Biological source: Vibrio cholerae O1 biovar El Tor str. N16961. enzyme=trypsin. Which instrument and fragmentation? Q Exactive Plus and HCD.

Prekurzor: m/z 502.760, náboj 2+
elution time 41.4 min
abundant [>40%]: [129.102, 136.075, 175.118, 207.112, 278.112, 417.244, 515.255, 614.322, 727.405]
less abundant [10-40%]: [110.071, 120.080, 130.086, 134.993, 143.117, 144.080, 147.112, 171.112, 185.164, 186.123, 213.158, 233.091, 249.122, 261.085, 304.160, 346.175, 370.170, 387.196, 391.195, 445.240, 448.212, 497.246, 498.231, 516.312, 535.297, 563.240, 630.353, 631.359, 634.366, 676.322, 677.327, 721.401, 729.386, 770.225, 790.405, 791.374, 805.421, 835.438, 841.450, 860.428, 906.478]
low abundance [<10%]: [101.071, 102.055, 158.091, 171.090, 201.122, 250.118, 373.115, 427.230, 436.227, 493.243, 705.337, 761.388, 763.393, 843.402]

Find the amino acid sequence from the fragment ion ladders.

The precursor, m/z 502.760 with charge state 2+, has neutral mass 1003.505 Da.

Take water plus a proton (19.018) as the start and read the y series from the C-terminus:
y1 175.118: +156.100 = R
y3 387.196: +212.078 = perhaps D + P (order unknown)
y4 515.255: +128.059 = Q
y5 614.322: +99.067 = V
y6 727.405: +113.083 = L/I
y7 841.450: +114.045 = N
Subtracting the last y ion from MH+: 163.06 = Y

b ions, from the N-terminus, starting at a proton (1.007):
b2 278.112: +277.105 = perhaps N + Y (order unknown)
b3 391.195: +113.083 = L/I

What the steps support is YNLVQ<212.078>R; they leave the rest open. Any L could be I.

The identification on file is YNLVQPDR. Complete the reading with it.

- PD: calculated 212.080, observed 212.078
The peptide's calculated mass is 1003.509 Da.

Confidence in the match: 99%
Matched peaks: [(175.12, "y1"), (387.20, "y3"), (515.26, "y4"), (614.32, "y5"), (727.41, "y6"), (841.45, "y7"), (278.11, "b2"), (391.20, "b3"), (158.09, "y1-NH3"), (370.17, "y3-NH3"), (497.25, "y4-H2O"), (498.23, "y4-NH3"), (249.12, "y4-H2O^2+"), (261.09, "b2-NH3"), (250.12, "a2"), (101.07, "immonium Q"), (136.08, "immonium Y")]